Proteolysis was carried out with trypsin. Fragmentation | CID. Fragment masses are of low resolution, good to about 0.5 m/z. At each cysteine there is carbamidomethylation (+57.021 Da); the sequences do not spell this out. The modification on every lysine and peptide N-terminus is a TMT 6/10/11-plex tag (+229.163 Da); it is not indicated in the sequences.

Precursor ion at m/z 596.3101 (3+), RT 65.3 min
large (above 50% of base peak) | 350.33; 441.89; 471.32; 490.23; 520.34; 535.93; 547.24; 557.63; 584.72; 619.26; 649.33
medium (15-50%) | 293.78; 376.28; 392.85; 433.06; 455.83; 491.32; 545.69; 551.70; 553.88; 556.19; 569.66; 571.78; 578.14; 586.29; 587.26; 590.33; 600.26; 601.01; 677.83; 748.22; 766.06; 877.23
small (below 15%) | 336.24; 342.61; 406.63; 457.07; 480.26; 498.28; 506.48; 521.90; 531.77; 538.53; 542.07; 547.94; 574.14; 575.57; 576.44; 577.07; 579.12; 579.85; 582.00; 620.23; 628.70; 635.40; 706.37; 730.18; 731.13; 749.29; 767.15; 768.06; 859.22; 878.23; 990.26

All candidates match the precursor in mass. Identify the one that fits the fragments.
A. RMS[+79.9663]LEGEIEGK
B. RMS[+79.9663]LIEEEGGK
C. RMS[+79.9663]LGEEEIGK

B (RMS[+79.9663]LIEEEGGK).

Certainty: 0.99
Assignments: 293.78 b3-H3PO4²⁺; 342.61 b3²⁺; 350.33 b4-H3PO4²⁺; 376.28 y1; 406.63 b5-H3PO4²⁺; 433.06 y2; 455.83 b5²⁺; 471.32 b6-H3PO4²⁺; 490.23 y3; 491.32 y3 iso1; 520.34 b6²⁺; 535.93 b7-H3PO4²⁺; 584.72 b7²⁺; 590.33 parent-H2O³⁺; 600.26 b8-H3PO4²⁺; 619.26 y4; 620.23 y4 iso1; 628.70 b9-H3PO4²⁺; 649.33 b8²⁺; 677.83 b9²⁺; 706.37 b10²⁺; 748.22 y5; 749.29 y5 iso1; 877.23 y6; 878.23 y6 iso1; 990.26 y7